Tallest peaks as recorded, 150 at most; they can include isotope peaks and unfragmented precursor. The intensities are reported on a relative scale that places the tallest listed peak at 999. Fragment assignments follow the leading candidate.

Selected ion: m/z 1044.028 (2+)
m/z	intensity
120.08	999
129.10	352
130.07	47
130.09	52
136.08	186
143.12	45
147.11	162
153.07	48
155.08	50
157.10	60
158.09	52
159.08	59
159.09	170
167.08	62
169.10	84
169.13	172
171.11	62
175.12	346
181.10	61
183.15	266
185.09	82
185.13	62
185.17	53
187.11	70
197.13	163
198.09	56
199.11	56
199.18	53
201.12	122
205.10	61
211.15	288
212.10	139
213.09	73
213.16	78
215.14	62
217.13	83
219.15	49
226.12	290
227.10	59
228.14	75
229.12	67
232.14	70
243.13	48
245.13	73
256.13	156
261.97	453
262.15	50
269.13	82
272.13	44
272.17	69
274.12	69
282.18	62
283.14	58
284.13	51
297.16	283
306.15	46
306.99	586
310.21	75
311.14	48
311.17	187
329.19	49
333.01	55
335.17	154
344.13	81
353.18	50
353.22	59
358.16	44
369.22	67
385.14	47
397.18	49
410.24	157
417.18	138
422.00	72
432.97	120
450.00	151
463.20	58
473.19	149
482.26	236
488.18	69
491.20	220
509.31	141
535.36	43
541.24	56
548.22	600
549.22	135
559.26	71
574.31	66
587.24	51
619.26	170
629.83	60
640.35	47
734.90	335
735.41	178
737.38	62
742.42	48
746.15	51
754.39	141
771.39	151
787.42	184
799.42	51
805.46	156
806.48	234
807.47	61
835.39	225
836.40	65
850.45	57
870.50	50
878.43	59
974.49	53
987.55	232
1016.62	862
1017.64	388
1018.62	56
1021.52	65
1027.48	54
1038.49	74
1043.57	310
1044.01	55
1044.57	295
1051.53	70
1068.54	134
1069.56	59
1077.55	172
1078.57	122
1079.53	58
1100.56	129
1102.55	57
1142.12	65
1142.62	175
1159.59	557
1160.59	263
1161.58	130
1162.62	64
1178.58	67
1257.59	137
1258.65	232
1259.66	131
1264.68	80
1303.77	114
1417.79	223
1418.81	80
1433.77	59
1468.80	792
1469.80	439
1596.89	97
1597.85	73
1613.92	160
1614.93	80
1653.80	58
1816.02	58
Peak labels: 120.08 Imm-F; 158.09 y1-NH3; 175.12 y1; 226.12 int GAP; 232.14 y2; 272.13 int VGD; 282.18 int APL; 306.15 int TFG; 310.21 int PLV; 344.13 b3; 463.20 a4; 473.19 b4-H2O; 482.26 int PLVGD; 491.20 b4; 548.22 b5; 549.22 b5+i; 619.26 b6; 629.83 y12²⁺; 640.35 y6; 734.90 y14²⁺; 787.42 y7; 987.55 y9; 1159.59 y11; 1160.59 y11+i; 1258.65 y12; 1259.66 y12+i; 1468.80 y14; 1469.80 y14+i; 1653.80 b16-H2O
Leading candidate: C(pyrocam)VTFGAPLVGDSIFSHALGR
Reliability: 0.70
Not ruled out: something else (prob. 0.30)
Measured neutral mass: 2086.041 Da

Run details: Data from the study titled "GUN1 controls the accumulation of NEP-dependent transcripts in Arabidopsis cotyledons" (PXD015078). Derived from Arabidopsis thaliana. Recorded for this sample: strain: Col-0; genotype: wild type; material: seedlings (cotyledons); treatment: lincomycin; time: 6 days after sowing; extract: soluble protein fraction. For digestion, trypsin was used. The data come from Q Exactive.